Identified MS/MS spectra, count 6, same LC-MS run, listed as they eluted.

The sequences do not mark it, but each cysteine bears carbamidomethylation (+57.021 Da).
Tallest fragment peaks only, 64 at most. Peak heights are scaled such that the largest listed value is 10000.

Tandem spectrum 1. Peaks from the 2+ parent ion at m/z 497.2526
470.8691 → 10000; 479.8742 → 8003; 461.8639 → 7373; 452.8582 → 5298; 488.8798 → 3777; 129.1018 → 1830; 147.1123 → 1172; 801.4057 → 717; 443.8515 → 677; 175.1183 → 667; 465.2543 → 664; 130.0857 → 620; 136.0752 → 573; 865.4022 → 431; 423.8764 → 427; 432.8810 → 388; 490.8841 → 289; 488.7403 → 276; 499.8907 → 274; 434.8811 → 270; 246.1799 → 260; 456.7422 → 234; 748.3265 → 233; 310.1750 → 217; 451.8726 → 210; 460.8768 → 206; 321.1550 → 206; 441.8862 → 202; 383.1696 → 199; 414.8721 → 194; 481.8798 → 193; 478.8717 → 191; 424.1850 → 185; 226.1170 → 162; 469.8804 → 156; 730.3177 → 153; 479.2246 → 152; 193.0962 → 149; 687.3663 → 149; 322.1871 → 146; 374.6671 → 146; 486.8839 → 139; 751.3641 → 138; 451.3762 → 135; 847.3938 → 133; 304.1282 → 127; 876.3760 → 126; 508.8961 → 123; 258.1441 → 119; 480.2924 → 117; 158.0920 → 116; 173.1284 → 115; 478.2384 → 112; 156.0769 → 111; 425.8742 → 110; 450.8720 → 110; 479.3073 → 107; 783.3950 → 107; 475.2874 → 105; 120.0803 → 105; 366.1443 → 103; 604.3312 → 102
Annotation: {"y1 +K": 147.1123, "y2 +V": 246.1799, "y4 +QT": 475.2874, "y5 +E": 604.3312, "y6 +M[+15.9949]": 751.3641, "y7 +N": 865.4022, "b6": 748.3265, "b6^2": 374.6671, "b7 +V": 847.3938, "y1-18": 129.1018, "y1-17": 130.0857, "y6-64": 687.3663, "y7-64": 801.4057, "b2-17": 226.1170, "b6-18": 730.3177, "b7-64": 783.3950, "prec-64^2": 465.2543, "prec-17^2": 488.7403}
Possible sequences:
1. KNM[+15.9949]EQTVK (fairly high, 90%)
Mass error: -5.5 ppm

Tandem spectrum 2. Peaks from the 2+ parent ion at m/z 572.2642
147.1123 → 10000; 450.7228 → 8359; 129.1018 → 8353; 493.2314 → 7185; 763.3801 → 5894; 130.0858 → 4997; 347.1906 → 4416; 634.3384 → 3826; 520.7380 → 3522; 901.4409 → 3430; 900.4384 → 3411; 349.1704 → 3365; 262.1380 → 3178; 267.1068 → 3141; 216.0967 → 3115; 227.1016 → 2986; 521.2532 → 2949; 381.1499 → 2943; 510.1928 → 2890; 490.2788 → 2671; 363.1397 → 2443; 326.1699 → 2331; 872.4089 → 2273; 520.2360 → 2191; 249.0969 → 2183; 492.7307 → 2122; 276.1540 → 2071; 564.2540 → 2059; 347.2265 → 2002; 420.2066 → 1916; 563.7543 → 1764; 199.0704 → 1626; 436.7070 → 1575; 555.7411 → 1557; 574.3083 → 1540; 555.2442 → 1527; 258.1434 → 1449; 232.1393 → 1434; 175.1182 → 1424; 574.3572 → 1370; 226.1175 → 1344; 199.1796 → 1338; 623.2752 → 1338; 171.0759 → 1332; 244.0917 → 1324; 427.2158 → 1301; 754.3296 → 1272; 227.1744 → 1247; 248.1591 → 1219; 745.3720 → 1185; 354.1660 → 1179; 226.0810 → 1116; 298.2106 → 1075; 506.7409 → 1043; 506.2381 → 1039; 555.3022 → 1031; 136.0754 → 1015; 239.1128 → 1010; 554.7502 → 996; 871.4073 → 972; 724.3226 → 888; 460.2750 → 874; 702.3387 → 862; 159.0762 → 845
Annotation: {"y1 +K": 147.1123, "y2 +D": 262.1380, "y3 +S": 349.1704, "y4 +A": 420.2066, "y5 +T": 521.2532, "y6 +L": 634.3384, "y7 +E": 763.3801, "y8 +H": 900.4384, "y8^2": 450.7228, "b2 +NE": 244.0917, "b3 +H": 381.1499, "b4 +E": 510.1928, "b5 +L": 623.2752, "b6 +T": 724.3226, "y1-18": 129.1018, "y1-17": 130.0858, "y7-18": 745.3720, "y9-18^2": 506.2381, "b2-18": 226.0810, "b3-18": 363.1397, "a2": 216.0967, "prec-17^2": 563.7543, "int(AS)": 159.0762, "int(EH-28)": 239.1128, "int(EH-18)": 249.0969, "int(EH)": 267.1068, "y9-18^2 M+1": 506.7409, "prec-17^2 M+1": 564.2540, "y8 M+1": 901.4409}
Possible sequences:
1. NEHELTASDK (high, 99%)
Mass error: -5.7 ppm

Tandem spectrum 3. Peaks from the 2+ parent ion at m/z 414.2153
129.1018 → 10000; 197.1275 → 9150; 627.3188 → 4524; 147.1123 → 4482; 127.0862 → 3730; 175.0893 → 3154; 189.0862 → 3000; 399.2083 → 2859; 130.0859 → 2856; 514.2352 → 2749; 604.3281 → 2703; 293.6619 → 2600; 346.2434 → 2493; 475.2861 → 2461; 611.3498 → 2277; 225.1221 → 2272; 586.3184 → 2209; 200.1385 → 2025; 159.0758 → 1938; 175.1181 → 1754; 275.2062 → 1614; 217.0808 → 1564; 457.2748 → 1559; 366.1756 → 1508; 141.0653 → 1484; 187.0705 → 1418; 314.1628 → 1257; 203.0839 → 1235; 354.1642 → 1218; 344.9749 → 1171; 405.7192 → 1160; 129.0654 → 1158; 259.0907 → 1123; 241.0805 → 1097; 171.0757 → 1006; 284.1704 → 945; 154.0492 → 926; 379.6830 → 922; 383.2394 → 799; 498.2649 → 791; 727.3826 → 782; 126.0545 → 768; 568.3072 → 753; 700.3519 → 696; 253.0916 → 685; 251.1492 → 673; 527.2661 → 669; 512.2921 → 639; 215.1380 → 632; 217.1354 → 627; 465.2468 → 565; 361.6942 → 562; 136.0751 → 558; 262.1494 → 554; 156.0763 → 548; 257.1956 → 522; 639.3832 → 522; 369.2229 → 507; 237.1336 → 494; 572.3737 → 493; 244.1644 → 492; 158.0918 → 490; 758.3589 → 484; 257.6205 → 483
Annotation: {"y1 +K": 147.1123, "y3 +HV": 383.2394, "y4 +D": 498.2649, "y5 +I": 611.3498, "b2 +SE": 217.0808, "y1-18": 129.1018, "y1-17": 130.0859, "y6-18^2": 361.6942, "a2": 189.0862}
Possible sequences:
1. SEIDHVK (fairly high, 95%)
Mass error: -2.9 ppm

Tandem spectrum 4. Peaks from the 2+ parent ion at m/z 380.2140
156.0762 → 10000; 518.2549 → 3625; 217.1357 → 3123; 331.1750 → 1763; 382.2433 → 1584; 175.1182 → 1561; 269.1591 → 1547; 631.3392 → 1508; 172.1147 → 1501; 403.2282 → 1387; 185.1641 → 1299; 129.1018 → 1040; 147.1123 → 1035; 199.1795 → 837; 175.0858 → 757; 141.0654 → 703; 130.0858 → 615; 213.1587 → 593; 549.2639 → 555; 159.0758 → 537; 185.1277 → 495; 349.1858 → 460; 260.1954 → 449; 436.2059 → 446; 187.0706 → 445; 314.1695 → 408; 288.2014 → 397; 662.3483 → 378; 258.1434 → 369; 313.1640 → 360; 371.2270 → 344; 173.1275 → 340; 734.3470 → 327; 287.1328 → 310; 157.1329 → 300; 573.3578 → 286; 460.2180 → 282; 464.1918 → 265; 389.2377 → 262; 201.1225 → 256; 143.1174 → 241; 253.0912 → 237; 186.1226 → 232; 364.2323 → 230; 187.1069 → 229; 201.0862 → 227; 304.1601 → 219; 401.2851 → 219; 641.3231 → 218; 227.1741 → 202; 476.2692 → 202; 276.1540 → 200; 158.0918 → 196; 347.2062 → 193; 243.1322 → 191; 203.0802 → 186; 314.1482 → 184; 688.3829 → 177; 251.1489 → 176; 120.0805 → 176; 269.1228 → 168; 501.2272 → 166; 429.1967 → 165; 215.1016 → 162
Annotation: {"y1 +K": 147.1123, "y2 +I": 260.1954, "y3 +E": 389.2377, "y5 +AI": 573.3578, "y6 +D": 688.3829, "b2 +AD": 187.0706, "y1-18": 129.1018, "y1-17": 130.0858, "y3-18": 371.2270, "a2": 159.0758}
Possible sequences:
1. ADAIEIK (fairly high, 90%)
Mass error: -5.2 ppm

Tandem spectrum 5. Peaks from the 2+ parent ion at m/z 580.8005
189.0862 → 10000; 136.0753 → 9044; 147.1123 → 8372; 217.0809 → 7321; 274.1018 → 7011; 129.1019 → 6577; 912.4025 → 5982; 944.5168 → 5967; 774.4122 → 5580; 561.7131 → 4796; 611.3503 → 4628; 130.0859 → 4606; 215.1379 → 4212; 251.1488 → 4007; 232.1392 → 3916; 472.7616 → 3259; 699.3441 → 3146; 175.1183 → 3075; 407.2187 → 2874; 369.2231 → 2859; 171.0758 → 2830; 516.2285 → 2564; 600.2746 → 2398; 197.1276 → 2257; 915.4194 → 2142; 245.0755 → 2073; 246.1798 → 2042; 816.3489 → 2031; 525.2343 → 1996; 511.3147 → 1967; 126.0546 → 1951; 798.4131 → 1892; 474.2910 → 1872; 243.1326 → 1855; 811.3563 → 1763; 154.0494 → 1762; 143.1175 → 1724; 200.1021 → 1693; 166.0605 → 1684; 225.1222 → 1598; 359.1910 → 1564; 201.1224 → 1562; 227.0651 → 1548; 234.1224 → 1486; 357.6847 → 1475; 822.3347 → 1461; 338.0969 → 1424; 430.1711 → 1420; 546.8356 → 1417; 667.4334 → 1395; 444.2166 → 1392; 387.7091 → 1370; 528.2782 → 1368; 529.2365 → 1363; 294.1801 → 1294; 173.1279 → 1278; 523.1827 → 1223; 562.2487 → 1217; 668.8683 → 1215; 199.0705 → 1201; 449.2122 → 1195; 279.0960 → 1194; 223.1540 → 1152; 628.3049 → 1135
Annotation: {"y1 +K": 147.1123, "y2 +V": 246.1798, "y4 +EV": 474.2910, "y5 +H": 611.3503, "y6 +Y": 774.4122, "y6^2": 387.7091, "y8 +GL": 944.5168, "y8^2": 472.7616, "b2 +SE": 217.0809, "b3 +G": 274.1018, "b7": 816.3489, "b8 +V": 915.4194, "y1-18": 129.1019, "y1-17": 130.0859, "y9-18^2": 528.2782, "b2-18": 199.0705, "a2": 189.0862, "int(YHE)": 430.1711, "int(YHEV)": 529.2365, "Y immonium": 136.0753}
Possible sequences:
1. SEGLYHEVVK (high, 99%)
Mass error: -0.8 ppm

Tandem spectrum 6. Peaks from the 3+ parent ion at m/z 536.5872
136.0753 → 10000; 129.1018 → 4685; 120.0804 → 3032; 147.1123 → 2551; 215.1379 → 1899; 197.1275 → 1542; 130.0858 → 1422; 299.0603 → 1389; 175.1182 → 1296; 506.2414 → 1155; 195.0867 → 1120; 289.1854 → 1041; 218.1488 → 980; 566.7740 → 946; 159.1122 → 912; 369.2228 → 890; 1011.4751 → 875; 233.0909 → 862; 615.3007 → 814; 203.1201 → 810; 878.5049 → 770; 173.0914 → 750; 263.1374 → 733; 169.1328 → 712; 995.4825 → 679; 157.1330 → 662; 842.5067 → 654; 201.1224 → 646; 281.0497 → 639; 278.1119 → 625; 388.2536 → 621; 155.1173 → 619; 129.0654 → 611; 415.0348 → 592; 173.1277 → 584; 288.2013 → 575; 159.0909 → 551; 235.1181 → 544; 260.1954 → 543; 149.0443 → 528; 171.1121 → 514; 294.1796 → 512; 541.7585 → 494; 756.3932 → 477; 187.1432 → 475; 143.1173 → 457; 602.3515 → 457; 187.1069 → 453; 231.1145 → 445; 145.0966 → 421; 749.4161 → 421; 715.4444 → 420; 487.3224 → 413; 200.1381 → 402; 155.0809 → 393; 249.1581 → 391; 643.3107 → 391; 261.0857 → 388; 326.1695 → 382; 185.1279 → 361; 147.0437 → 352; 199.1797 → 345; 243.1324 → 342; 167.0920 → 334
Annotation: {"y1 +K": 147.1123, "y2 +A": 218.1488, "y3 +A": 289.1854, "y3^2": 145.0966, "y4 +V": 388.2536, "y5 +V": 487.3224, "y6 +D": 602.3515, "y7 +F": 749.4161, "y9 +DM": 995.4825, "y10^2 +H": 566.7740, "y11^2 +P": 615.3007, "b2 +YN": 278.1119, "y1-18": 129.1018, "y1-17": 130.0858, "y2-18": 200.1381, "y2-17": 201.1224, "b2-17": 261.0857, "int(VA-28)": 143.1173, "int(VA)": 171.1121, "int(PH)": 235.1181, "F immonium": 120.0804, "Y immonium": 136.0753}
Possible sequences:
1. YNTPHDMFDVVAAK (high, 99%)
Mass error: -3.2 ppm

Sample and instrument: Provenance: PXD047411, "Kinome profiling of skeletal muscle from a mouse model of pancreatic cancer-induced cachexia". The analysed material came from Mus musculus. Sample conditions: strain: C57BL/6J; material: quadriceps muscle; extract: multiplexed kinase inhibitor bead enrichment. The peptides come from proteins digested with trypsin. Spectra were recorded on Q Exactive HF using HCD fragmentation.